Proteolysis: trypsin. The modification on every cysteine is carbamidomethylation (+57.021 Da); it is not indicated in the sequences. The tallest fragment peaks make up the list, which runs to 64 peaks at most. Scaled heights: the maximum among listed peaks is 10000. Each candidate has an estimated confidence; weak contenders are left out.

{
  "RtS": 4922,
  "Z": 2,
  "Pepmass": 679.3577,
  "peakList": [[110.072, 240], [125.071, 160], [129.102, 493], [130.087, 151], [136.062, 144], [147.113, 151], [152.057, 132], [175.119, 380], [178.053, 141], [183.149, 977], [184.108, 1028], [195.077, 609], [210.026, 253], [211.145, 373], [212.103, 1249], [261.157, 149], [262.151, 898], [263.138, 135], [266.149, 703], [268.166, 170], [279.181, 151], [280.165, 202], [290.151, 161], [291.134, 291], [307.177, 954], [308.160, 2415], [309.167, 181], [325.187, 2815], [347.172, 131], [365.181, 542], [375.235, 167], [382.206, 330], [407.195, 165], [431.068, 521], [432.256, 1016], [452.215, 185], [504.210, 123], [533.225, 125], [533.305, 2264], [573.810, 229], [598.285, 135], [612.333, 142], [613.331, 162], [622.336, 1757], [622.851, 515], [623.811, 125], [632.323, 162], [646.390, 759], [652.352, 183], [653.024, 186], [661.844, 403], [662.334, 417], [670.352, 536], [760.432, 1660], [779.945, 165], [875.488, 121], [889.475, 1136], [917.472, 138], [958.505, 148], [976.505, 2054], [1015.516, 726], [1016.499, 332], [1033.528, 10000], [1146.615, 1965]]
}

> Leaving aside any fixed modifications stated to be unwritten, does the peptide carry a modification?
None to report.

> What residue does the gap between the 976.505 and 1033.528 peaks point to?
The spacing of 57.023 matches glycine (G), whose residue mass is 57.021.

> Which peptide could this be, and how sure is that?
NPIGSENITGISR (confident, 99%)

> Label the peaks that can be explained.
| m/z | ion |
|---|---|
| 175.119 | y(1) |
| 183.149 | int PI-CO |
| 184.108 | a(2) |
| 195.077 | b(2)-NH3 |
| 211.145 | int PI |
| 212.103 | b(2) |
| 262.151 | y(2) |
| 268.166 | int PIG |
| 307.177 | b(3)-H2O |
| 308.160 | b(3)-NH3 |
| 325.187 | b(3) |
| 365.181 | b(4)-NH3 |
| 375.235 | y(3) |
| 382.206 | b(4) |
| 432.256 | y(4) |
| 452.215 | b(5)-NH3 |
| 533.305 | y(5) |
| 573.810 | y(11)^2+ |
| 598.285 | b(6) |
| 613.331 | y(12)-H2O^2+ |
| 622.336 | y(12)^2+ |
| 646.390 | y(6) |
| 670.352 | p-H2O^2+ |
| 760.432 | y(7) |
| 889.475 | y(8) |
| 958.505 | y(9)-H2O |
| 976.505 | y(9) |
| 1015.516 | y(10)-H2O |
| 1016.499 | y(10)-NH3 |
| 1033.528 | y(10) |
| 1146.615 | y(11) |

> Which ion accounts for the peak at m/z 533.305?
The peak at m/z 533.305 is assigned to y(5), which represents the last 5 residues (TGISR), charge 1+.

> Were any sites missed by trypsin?
None present.

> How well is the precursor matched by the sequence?
With a calculated m/z of 679.3571, the error comes to +0.8 ppm.

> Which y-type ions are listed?
y1, y2, y3, y4, y5, y6, y7, y8, y9, y10, y11 and y12.